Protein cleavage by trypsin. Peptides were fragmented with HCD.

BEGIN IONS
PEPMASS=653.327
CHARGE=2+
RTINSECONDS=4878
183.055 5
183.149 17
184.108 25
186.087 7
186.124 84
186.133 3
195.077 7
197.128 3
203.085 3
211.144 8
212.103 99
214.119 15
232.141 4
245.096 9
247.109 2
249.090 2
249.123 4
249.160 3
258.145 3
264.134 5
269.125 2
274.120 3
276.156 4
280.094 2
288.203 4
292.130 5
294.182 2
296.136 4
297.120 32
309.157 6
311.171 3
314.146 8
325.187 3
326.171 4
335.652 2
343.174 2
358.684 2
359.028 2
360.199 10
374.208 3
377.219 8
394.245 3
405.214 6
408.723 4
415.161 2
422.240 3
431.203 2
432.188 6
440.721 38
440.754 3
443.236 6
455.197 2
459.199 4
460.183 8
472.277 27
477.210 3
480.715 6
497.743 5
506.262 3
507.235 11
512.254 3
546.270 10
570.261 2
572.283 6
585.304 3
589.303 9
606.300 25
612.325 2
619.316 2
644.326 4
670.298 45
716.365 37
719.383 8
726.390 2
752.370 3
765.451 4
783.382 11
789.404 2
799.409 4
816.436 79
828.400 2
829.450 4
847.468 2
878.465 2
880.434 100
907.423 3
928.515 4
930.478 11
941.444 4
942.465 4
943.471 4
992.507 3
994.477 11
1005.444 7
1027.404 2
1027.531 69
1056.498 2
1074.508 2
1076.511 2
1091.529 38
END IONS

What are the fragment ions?
b2 (186.087); y2-18 (258.145); y2 (276.156); b3-18 (296.136); b3-17 (297.120); b3 (314.146); y6^2+ (358.684); b4-18 (459.199); b4-17 (460.183); y4 (472.277); b4 (477.210); b5-18 (572.283); y10^2+ (589.303); y5 (619.316); precursor-18^2+ (644.326); y6 (716.365); y7-64 (765.451); y7 (829.450); y8-64 (928.515); y8 (992.507)

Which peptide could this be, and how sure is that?
QGQYIPM(ox)PVEK (95%)
Further peaks fit a co-eluting peptide: NVPNPIYM(ox)QGR (2+), giving b2 (214.119); y2 (232.141); b3 (311.171); y3 (360.199); y4 (507.235); y5 (670.298); y6 (783.382); y7 (880.434); y8 (994.477); y9 (1091.529)